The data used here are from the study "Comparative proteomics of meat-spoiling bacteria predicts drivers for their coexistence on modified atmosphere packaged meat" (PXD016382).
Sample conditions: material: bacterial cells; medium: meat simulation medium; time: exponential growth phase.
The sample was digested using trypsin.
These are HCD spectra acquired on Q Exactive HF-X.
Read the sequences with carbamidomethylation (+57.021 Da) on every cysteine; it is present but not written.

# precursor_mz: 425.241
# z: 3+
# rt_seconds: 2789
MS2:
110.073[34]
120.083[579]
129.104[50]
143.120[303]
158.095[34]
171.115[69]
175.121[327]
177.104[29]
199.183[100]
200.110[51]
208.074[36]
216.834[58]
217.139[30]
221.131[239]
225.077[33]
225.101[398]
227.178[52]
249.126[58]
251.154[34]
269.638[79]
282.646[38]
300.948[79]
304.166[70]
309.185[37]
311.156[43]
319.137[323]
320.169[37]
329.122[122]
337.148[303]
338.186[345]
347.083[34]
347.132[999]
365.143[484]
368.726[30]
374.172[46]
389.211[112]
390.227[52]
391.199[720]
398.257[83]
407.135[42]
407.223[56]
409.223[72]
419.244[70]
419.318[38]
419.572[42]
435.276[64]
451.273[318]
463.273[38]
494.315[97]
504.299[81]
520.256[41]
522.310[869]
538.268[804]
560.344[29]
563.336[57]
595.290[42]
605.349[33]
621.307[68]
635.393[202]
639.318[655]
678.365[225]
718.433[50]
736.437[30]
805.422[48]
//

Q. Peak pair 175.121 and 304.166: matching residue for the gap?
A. The two peaks differ by 129.045; this matches glutamate (E), residue mass 129.043.

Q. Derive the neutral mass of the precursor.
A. 1272.701 Da, i.e. (m/z − 1.00728) × 3.

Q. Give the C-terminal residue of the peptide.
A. Arginine, written R.

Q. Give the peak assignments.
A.
175.121 → y1
304.166 → y2
391.199 → y3
538.268 → y4
269.638 → y4++
639.318 → y5
225.101 → b2
338.186 → b3
451.273 → b4
522.310 → b5
635.393 → b6
368.726 → b7++
158.095 → y1-NH3
374.172 → y3-NH3
520.256 → y4-H2O
621.307 → y5-H2O
311.156 → y5-H2O++
504.299 → b5-H2O
718.433 → b7-H2O
494.315 → a5
199.183 → internal IL-CO
221.131 → internal TF-CO
227.178 → internal IL
249.126 → internal TF
251.154 → internal HI
435.276 → internal HILA
110.073 → H immonium
120.083 → F immonium

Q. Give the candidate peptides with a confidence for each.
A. SHILAITFSER (prob. 0.99)

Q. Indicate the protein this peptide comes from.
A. Pyruvate kinase (pyk, A0AAW9JYQ7, Carnobacterium maltaromaticum), residues 395 to 405.

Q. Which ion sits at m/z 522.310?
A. Ion: b5. m/z: 522.310. Corresponds to the first 5 residues (SHILA), charge 1+.

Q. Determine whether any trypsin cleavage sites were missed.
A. Zero missed sites.

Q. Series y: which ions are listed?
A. y1, y2, y3, y4 and y5.